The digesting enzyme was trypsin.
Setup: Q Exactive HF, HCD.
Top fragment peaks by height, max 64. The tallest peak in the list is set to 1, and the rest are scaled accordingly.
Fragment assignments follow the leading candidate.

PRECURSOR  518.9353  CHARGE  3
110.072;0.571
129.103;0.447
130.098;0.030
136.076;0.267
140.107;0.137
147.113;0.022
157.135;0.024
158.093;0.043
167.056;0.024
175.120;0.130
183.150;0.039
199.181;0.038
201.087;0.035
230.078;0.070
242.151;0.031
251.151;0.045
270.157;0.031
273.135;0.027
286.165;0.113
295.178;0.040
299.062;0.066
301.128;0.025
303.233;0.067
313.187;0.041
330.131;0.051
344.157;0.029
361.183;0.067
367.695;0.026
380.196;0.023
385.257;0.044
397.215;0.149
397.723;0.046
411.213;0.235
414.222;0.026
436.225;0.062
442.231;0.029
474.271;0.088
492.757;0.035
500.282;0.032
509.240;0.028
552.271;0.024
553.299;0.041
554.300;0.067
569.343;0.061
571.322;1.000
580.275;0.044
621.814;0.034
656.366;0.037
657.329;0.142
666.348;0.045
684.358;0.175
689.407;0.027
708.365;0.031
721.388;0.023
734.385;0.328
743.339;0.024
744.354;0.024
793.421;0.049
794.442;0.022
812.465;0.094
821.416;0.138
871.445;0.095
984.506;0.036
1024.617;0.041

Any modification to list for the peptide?
Yes, it carries propionylation on K2.

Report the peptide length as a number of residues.
13 residues in total.

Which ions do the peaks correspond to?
[(175.120, "y1 +R"), (361.183, "y3 +GE"), (474.271, "y4 +L"), (571.322, "y5 +P"), (286.165, "y5^2"), (734.385, "y6 +Y"), (367.695, "y6^2"), (871.445, "y7 +H"), (436.225, "y7^2"), (621.814, "y10^2 +EEL"), (657.329, "y11^2 +A"), (242.151, "b2 +GK(+56.03)"), (313.187, "b3 +A"), (442.231, "b4 +E"), (684.358, "b6 +EL"), (821.416, "b7 +H"), (411.213, "b7^2"), (158.093, "y1-NH3"), (344.157, "y3-NH3"), (554.300, "y5-NH3"), (295.178, "b3-H2O"), (666.348, "b6-H2O"), (656.366, "a6"), (793.421, "a7"), (201.087, "int(AE)"), (251.151, "int(LH)"), (273.135, "int(HY-CO)"), (301.128, "int(HY)"), (330.131, "int(AEE)"), (380.196, "int(ELH)"), (509.240, "int(EELH)"), (110.072, "H immonium"), (136.076, "Y immonium")]

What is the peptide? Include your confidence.
GK(+56.03)AEELHYPLGER
ID confidence: 90%
Close rivals: none

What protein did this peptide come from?
Reticulocalbin-2 (RCN2, Q14257), residues 23 to 35.

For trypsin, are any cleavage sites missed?
No site was missed.

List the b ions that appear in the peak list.
b2, b3, b4, b6 and b7.